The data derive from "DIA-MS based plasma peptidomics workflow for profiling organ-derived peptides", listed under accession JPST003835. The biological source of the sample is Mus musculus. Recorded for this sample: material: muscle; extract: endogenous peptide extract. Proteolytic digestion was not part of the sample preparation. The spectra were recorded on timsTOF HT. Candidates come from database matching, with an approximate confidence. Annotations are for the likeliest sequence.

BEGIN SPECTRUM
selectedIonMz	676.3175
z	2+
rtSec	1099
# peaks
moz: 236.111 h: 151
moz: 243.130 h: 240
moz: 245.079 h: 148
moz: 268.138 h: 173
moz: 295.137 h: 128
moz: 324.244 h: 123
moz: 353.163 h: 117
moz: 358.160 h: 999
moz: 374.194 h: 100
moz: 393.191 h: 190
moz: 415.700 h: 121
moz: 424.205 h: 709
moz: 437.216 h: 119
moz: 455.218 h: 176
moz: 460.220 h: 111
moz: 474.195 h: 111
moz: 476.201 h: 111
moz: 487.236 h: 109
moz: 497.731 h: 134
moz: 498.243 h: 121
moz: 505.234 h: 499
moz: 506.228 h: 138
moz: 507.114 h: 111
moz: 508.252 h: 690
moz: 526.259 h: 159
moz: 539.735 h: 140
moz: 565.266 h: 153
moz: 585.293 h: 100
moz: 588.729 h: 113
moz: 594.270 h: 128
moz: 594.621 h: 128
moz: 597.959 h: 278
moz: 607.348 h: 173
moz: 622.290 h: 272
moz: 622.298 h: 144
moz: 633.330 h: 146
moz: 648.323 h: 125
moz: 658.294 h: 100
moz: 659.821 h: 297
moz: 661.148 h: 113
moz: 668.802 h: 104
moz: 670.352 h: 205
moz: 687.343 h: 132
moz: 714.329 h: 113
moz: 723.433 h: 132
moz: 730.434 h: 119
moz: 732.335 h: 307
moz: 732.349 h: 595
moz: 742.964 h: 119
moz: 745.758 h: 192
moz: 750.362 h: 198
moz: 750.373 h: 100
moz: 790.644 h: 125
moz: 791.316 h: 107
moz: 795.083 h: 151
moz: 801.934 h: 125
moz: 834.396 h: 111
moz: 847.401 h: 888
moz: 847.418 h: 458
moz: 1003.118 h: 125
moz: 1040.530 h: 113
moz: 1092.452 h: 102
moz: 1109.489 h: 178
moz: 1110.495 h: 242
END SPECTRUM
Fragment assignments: b3 = 358.16, y8 = 847.40, y8++ = 424.21, y5 = 508.25, y7-H2O = 732.35, b4 = 505.23, y10 isotope = 1110.50, b2 = 243.13, y7 = 750.36, y4-H2O = 393.19, y10 = 1109.49, y6 = 622.30, y9++ = 497.73, y8-NH3++ = 415.70, int PQNP = 437.22
Suggested sequence: LEDFPQNPGTHP (very high, 99%)
PTMs: none | Formula: C60H86N16O20 | Intensity explained: 45% | Taxon: Mus musculus